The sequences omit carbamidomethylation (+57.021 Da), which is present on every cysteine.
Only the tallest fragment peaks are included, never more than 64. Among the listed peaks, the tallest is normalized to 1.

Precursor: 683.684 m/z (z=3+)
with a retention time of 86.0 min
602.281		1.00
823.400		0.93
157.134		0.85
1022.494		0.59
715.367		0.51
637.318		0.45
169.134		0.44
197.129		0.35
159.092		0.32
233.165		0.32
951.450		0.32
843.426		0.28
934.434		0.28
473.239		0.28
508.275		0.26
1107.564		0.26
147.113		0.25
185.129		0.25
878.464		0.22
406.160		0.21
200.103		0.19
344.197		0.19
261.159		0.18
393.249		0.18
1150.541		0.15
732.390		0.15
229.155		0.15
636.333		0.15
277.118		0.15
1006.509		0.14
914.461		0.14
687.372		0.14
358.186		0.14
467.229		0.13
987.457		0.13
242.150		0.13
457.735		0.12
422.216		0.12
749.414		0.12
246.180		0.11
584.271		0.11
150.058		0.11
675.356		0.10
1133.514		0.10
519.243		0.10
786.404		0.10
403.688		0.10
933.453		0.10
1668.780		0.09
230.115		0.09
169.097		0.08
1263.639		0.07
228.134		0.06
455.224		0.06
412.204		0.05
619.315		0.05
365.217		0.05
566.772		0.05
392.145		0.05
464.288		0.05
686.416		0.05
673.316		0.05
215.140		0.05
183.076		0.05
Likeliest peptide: AIPVFEELQAQWEDFVK (confidence 99%)
Formula: C97H141N21O28
Monoisotopic mass: 2048.0255 Da
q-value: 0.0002
Organism: Psylliodes chrysocephalus
Observed mass: 2048.030 Da
Residues whose order the peaks leave open: A1-I2, P3-V4, F5-E7
Peak labels: {"y1": 147.113, "y2": 246.180, "y3": 393.249, "y3++": 197.129, "y4": 508.275, "y5": 637.318, "y6": 823.400, "y6++": 412.204, "y7": 951.450, "y8": 1022.494, "y9": 1150.541, "y10": 1263.639, "y13": 1668.780, "b2": 185.129, "b7": 786.404, "y2-NH3": 229.155, "y5-H2O": 619.315, "y6-NH3++": 403.688, "y7-H2O": 933.453, "y7-NH3": 934.434, "y7-H2O++": 467.229, "y9-NH3": 1133.514, "y9-H2O++": 566.772, "a2": 157.134, "internal QA": 200.103, "internal LQ": 242.150, "internal FE": 277.118, "internal PVF": 344.197, "internal EDF": 392.145, "internal FEE": 406.160, "internal PVFE": 473.239, "internal FEEL": 519.243, "internal PVFEE": 602.281, "internal PVFEEL": 715.367, "imm(W)": 159.092}
Likely also present: FLTQEIFDNLK, charge 2, m/z 684.36; its peaks: b2 261.159, y5 636.333, b6 732.390, y6 749.414, y7 878.464, y9 1107.564

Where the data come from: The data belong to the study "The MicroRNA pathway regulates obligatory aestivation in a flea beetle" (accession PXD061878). In terms of species, the sample is from Psylliodes chrysocephalus. The sample: material: whole body, adult females (pool of 4). Enzyme: trypsin. MS/MS on Q Exactive, fragmentation by HCD.